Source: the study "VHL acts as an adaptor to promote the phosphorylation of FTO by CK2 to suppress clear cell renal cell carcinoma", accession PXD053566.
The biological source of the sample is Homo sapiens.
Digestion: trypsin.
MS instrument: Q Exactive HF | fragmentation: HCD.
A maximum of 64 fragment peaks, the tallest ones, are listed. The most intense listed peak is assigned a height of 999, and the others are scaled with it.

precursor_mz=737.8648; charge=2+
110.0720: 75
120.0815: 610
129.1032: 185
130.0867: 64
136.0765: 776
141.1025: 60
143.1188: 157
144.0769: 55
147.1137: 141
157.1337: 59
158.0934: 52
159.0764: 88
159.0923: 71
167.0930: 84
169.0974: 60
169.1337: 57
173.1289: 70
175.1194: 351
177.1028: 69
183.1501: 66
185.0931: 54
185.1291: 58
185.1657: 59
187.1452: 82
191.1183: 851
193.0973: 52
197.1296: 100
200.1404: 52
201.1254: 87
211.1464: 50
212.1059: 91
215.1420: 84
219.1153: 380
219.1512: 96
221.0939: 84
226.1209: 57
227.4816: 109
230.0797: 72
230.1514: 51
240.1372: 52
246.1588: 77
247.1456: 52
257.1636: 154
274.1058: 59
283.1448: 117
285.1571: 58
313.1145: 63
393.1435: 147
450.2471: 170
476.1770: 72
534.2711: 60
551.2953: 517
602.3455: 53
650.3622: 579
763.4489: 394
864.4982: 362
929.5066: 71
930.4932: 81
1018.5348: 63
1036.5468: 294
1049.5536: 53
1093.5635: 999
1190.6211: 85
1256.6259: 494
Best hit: AFYGD[+57.0215]TLVTGFAR
Match confidence: very likely, 90%
Other contenders: n/a
Modified residues: carbamidomethylation on D5
Intensity explained: 72%
Backbone bonds with an ion: 10 of 12
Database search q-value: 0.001
Protein: Methylcrotonoyl-CoA carboxylase beta chain, mitochondrial (MCCC2, Q9HCC0)
Precursor neutral mass: 1473.715 Da
Explained peaks:
120.0815 → imm. F
136.0765 → imm. Y
158.0934 → y1-17
159.0764 → internal-TG
173.1289 → internal-VT-28
175.1194 → y1
191.1183 → a2
193.0973 → internal-YG-28
201.1254 → internal-VT
219.1153 → b2
221.0939 → internal-YG
230.0797 → internal-GD[+57.0215]
246.1588 → y2
274.1058 → internal-D[+57.0215]T
393.1435 → internal-YGD[+57.0215]
450.2471 → y4
534.2711 → y5-17
551.2953 → y5
650.3622 → y6
763.4489 → y7
864.4982 → y8
1018.5348 → y9-18
1036.5468 → y9
1093.5635 → y10
1256.6259 → y11